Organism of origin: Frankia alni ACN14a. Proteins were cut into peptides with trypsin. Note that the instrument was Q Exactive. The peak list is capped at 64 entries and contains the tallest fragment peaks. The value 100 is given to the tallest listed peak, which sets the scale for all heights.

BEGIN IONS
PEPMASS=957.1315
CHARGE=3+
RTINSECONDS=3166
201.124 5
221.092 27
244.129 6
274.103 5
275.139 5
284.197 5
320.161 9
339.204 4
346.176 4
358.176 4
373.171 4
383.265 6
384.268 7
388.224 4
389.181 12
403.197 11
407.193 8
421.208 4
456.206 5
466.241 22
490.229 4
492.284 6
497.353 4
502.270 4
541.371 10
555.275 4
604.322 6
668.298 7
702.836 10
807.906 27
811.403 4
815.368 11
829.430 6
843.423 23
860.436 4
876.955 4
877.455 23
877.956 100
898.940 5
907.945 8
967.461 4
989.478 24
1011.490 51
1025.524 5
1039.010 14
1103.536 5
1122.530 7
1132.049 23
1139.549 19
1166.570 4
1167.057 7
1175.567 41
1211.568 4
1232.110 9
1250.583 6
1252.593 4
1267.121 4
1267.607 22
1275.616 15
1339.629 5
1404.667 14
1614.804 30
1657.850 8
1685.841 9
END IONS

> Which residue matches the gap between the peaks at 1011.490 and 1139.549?
With a residue mass of 128.059, glutamine (Q) matches the gap of 128.059.

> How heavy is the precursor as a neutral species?
It is 2868.373 Da, since (m/z − 1.00728) × 3 gives that value.

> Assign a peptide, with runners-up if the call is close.
YGVSLSGEVYEAPLHQQPVFSDYAGR
Estimated confidence: very high
Close rivals: -

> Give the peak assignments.
y(4) (466.24) | y(6) (668.30) | y(7) (815.37) | y(9) (1011.49) | y(10) (1139.55) | y(11) (1267.61) | y(12) (1404.67) | y(12)²⁺ (702.84) | y(14) (1614.80) | y(14)²⁺ (807.91) | y(15) (1685.84) | y(15)²⁺ (843.42) | y(16)²⁺ (907.95) | y(17)²⁺ (989.48) | y(18)²⁺ (1039.01) | y(19)²⁺ (1103.54) | y(20)²⁺ (1132.05) | y(21)²⁺ (1175.57) | y(22)²⁺ (1232.11) | y(23)²⁺ (1275.62) | b(2) (221.09) | b(3) (320.16) | b(4) (407.19) | y(10)-NH3 (1122.53) | y(11)-NH3 (1250.58) | y(16)-H2O²⁺ (898.94) | y(21)-NH3²⁺ (1167.06) | b(4)-H2O (389.18) | b(5)-H2O (502.27) | b(25)-NH3²⁺ (1339.63) | internal SL (201.12) | internal GVS (244.13) | internal SGE (274.10) | internal SGEV (373.17) | internal PLHQQ (604.32)

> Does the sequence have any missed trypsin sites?
It has none.

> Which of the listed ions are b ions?
b2, b3 and b4.